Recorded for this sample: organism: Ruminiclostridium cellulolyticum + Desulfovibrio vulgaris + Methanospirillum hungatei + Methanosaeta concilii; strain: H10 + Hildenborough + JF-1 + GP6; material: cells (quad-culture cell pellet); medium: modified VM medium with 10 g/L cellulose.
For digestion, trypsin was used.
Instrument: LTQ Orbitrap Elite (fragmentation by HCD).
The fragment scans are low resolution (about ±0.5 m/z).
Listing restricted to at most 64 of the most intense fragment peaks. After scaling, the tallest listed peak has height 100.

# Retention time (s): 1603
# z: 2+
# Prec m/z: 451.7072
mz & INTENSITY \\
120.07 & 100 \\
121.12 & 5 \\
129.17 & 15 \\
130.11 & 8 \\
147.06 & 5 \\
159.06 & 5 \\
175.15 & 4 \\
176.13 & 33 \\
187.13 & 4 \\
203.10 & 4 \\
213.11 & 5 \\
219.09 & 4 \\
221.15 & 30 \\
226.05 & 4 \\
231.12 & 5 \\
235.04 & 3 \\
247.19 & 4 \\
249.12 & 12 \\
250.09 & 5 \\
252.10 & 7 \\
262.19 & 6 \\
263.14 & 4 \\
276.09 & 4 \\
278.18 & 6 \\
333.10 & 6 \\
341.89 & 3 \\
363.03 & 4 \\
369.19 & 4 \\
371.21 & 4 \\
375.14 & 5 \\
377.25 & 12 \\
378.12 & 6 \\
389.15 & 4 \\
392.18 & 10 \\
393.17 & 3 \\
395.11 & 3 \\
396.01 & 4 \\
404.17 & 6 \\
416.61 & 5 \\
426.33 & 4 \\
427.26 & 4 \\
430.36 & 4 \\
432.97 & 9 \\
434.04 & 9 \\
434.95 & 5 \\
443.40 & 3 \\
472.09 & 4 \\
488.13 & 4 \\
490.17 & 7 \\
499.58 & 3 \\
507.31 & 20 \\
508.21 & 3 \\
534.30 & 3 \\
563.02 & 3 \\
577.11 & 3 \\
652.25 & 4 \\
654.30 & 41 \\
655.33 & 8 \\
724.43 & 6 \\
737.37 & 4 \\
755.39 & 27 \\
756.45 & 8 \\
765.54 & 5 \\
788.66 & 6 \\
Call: FTFDNMK
Estimated confidence: 99%
Alternative assignments: none
PTMs: none | Precursor error: -0.6 ppm | Explained intensity: 35% | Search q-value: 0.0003 | Source protein: Peptidase C45 acyl-coenzyme A:6-aminopenicillanic acid acyl-transferase (Ccel_3232, B8I0W6) | Location: 357-363 | Measured neutral mass: 901.400 Da
Interpreted peaks: y1-H2O 129.17, y1 147.06, a2 221.15, b2-H2O 231.12, b2 249.12, y2 278.18, y3 392.18, y3 iso1 393.17, y4 507.31, y4 iso1 508.21, y5 654.30, y5 iso1 655.33, y6-H2O 737.37, y6 755.39, y6 iso1 756.45